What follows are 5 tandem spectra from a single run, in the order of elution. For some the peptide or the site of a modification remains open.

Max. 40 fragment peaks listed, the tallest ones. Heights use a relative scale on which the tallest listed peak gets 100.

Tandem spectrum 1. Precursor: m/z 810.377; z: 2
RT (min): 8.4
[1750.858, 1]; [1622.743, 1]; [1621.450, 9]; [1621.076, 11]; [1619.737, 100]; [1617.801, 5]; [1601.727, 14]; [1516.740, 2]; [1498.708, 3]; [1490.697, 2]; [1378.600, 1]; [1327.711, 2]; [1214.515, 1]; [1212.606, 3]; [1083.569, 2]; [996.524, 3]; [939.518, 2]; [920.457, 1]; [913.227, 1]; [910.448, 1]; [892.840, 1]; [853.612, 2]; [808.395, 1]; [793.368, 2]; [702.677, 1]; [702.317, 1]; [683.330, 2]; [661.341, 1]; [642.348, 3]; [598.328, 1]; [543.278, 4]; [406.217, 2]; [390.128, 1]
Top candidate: EYDESGPSIVHRKC [probable]
PTMs: none
Backbone bonds with an ion: 9 of 13
Fragment annotation: 390.13 = b3-H2O; 406.22 = y3; 543.28 = y4; 642.35 = y5; 939.52 = y8; 996.52 = y9; 1083.57 = y10; 1212.61 = y11; 1214.52 = b11; 1490.70 = y13; 1498.71 = b13; 1619.74 = parent

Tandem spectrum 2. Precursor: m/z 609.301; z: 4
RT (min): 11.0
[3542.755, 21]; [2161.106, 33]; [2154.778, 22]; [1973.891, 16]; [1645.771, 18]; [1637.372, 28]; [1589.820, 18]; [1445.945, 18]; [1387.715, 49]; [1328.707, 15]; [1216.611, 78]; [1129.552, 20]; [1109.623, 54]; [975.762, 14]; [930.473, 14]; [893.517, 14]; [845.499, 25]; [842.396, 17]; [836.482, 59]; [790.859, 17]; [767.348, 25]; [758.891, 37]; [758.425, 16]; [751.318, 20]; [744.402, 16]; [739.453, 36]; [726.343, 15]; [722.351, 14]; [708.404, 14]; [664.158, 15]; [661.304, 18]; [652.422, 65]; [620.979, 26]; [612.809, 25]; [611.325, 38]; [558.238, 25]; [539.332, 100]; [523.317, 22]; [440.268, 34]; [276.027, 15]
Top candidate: QM[Oxidation]WISKQEYDESGPSIVHRK [probable]
PTMs: oxidation on M2
Backbone bonds with an ion: 9 of 19
Fragment annotation: 440.27 = y3; 539.33 = y4; 558.24 = b4-NH3; 612.81 = y11²⁺; 652.42 = y5; 739.45 = y6; 893.52 = y8; 930.47 = y16²⁺; 1109.62 = y10; 1387.72 = y12

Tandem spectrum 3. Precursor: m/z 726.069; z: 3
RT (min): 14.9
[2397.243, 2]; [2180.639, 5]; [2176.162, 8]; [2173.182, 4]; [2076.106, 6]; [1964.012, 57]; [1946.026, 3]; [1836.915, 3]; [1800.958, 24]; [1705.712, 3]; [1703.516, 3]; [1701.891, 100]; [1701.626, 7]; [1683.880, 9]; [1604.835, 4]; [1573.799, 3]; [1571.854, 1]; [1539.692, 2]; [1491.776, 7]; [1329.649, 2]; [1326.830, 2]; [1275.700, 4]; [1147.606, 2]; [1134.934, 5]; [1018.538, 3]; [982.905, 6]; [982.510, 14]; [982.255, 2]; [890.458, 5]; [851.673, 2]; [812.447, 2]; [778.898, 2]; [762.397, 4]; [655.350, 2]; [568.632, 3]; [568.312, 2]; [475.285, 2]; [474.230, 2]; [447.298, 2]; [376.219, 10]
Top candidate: VIYVPLTDKEKQWSRWK [confident]
PTMs: none
Backbone bonds with an ion: 10 of 16
Fragment annotation: 376.22 = b3; 475.29 = b4; 762.40 = y5; 890.46 = y6; 982.51 = y15²⁺; 1018.54 = y7; 1147.61 = y8; 1275.70 = y9; 1491.78 = y11; 1604.84 = y12; 1683.88 = y13-H2O; 1701.89 = y13; 1800.96 = y14; 1946.03 = y15-H2O; 1964.01 = y15; 2176.16 = parent

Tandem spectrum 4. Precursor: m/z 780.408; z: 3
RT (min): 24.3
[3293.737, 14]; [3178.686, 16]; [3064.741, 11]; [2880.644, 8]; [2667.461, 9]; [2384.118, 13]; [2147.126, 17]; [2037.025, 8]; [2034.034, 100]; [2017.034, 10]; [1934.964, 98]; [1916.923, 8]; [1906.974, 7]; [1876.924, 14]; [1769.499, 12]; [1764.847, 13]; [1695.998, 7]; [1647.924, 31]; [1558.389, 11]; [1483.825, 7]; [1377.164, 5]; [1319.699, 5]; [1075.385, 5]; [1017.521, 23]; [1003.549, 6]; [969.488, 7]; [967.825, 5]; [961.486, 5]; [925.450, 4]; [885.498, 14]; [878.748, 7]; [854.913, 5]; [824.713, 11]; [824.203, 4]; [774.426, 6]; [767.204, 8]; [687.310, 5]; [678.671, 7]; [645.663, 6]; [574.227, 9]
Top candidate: ESDELIGQKVSHALAEGLGVIAC [likely]
Fragment annotation: 574.23 = b5; 687.31 = b6; 1017.52 = b20²⁺; 1764.85 = b17; 1906.97 = a19; 1916.92 = b19-H2O; 1934.96 = b19; 2017.03 = b20-NH3; 2034.03 = b20; 2147.13 = b21

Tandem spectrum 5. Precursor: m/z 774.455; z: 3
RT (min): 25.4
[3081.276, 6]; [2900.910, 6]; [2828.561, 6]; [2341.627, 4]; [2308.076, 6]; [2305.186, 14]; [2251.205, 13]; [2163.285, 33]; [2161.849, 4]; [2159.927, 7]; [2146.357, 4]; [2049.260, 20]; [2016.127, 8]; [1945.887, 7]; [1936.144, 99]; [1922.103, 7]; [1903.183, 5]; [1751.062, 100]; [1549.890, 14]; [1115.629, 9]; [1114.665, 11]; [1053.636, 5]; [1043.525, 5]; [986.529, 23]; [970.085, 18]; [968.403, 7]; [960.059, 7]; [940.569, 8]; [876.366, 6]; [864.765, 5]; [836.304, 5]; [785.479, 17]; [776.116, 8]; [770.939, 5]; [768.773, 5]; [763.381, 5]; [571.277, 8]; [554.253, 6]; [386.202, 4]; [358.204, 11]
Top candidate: ASGGIGQPLSLLLKNSPLVSRLT [probable]
PTMs: none
Backbone bonds with an ion: 7 of 22
Fragment annotation: 386.20 = b5; 554.25 = b7-NH3; 571.28 = b7; 768.77 = parent-NH3³⁺; 785.48 = y7; 960.06 = y18-NH3²⁺; 1053.64 = y20²⁺; 1114.67 = y10; 1751.06 = y16; 1936.14 = y18; 2049.26 = y19; 2163.29 = y21

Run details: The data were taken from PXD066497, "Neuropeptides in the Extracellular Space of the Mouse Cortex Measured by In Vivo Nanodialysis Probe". The origin of the sample is Mus musculus. Neuropeptides in the extracellular space of mouse primary somatosensory cortex were sampled in vivo with a membrane-free silicon nanodialysis probe and analysed by LC-MS (DDA-PASEF discovery, PRM-PASEF targeted). Somatosensory cortex tissue extracts were analysed by DDA to build a spectral library and to compare peptides with local mRNA expression. A protease was not used on the sample before the peptides were measured. Instrument for these spectra: timsTOF Pro.